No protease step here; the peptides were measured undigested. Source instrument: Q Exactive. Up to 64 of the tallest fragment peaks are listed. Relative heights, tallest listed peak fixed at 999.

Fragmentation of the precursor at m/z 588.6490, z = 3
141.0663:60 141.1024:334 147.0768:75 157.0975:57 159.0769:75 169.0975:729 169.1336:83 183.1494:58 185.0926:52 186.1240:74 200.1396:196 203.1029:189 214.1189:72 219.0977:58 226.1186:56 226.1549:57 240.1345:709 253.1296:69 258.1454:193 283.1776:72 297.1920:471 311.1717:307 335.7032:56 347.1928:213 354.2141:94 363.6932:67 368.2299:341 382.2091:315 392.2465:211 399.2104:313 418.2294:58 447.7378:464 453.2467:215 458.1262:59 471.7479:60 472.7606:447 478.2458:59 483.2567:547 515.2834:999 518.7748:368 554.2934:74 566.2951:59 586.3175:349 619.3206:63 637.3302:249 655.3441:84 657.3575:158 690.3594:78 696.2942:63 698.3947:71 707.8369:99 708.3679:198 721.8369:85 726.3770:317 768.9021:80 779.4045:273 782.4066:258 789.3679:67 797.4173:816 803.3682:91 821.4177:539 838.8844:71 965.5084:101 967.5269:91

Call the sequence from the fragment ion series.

Precursor m/z 588.6490 at 3+ works out to 1762.925 Da neutral mass.

y series, C-terminal end first, starting from the mass of water plus a proton (19.018):
y2 219.0977: +200.0799 = a mass that would fit A + E
y3 347.1928: +128.0951 = K
y4 418.2294: +71.0366 = A
y5 515.2834: +97.0540 = P
y6 586.3175: +71.0341 = A
y7 657.3575: +71.0400 = A
y? 967.5269: +310.1694 = unidentified residues
Delta (MH+ - last y): 796.41 = unidentified residues

b ladder from the N-terminus, baseline proton = 1.007:
b2 169.0975: +168.0902 = a mass that would fit A + P
b3 240.1345: +71.0370 = A
b4 311.1717: +71.0372 = A
b5 382.2091: +71.0374 = A
b6 453.2467: +71.0376 = A
b7 554.2934: +101.0467 = T
b8 655.3441: +101.0507 = T
b9 726.3770: +71.0329 = A
b10 797.4173: +71.0403 = A
b12 965.5084: +168.0911 = a mass that would fit A + P

Between the cleavages of b 965.5084 and y 657.3575, by the precursor mass: 142.07 = possibly A + A

Result: [gap 168.0902]AAAATTAA[gap 168.0911][gap 142.07]AAPAK[gap 200.0799], incomplete where a mass is shown.

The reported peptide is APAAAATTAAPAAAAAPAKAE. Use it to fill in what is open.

Gap 168.0902 -> AP (168.090)
Gap 168.0911 -> PA (168.090)
Gap 142.07 -> AA (142.074)
Gap 200.0799 -> AE (200.080)
Calculated mass 1762.921 Da; observed 1762.925 Da.

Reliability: highly likely
Close rivals: PAAAAATTAAPAAAAAPAKAE - less likely
Marked peaks for the first candidate: 219.0977 y2, 347.1928 y3, 418.2294 y4, 515.2834 y5, 258.1454 y5 2+, 586.3175 y6, 657.3575 y7, 967.5269 y11, 169.0975 b2, 240.1345 b3, 311.1717 b4, 382.2091 b5, 453.2467 b6, 554.2934 b7, 655.3441 b8, 726.3770 b9, 797.4173 b10, 965.5084 b12, 782.4066 y9-NH3, 637.3302 b8-H2O, 708.3679 b9-H2O, 779.4045 b10-H2O, 141.1024 a2, 283.1776 a4, 354.2141 a5, 185.0926 TT-H2O internal, 200.1396 AK internal, 203.1029 TT internal, 214.1189 AAA internal, 297.1920 PAK internal, 368.2299 APAK internal, 483.2567 PAAAAT internal